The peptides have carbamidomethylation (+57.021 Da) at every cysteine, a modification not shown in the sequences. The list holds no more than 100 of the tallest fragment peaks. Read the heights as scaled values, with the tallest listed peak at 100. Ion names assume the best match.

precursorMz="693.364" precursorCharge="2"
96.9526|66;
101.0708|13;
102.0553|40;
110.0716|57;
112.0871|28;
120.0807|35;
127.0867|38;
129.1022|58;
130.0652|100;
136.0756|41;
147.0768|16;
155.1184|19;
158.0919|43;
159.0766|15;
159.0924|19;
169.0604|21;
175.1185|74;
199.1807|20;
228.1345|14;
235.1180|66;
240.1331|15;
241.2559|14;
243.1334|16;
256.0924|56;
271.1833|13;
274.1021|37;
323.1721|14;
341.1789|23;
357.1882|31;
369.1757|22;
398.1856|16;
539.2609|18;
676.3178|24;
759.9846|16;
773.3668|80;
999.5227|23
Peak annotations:
m/z 773.3668: y6
m/z 175.1185: y1
m/z 235.1180: internal-PH
m/z 110.0716: H immonium
m/z 256.0924: b3-H2O
m/z 158.0919: y1-NH3
m/z 136.0756: Y immonium
m/z 102.0553: a1
m/z 274.1021: b3
m/z 112.0871: R-NH3 immonium
m/z 676.3178: y5
m/z 999.5227: y8
m/z 369.1757: b4-H2O
m/z 169.0604: b2-H2O
m/z 539.2609: y4
m/z 159.0766: a2
Plausible peptides: {"EGSLLLPHYNSR": "low", "EGSILLPHYNSR": "low"}
I/L variants: identical fragment masses.
Observed mass: 1384.713 Da

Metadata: The proteins had been digested by trypsin. Tandem mass spectra were obtained by HCD.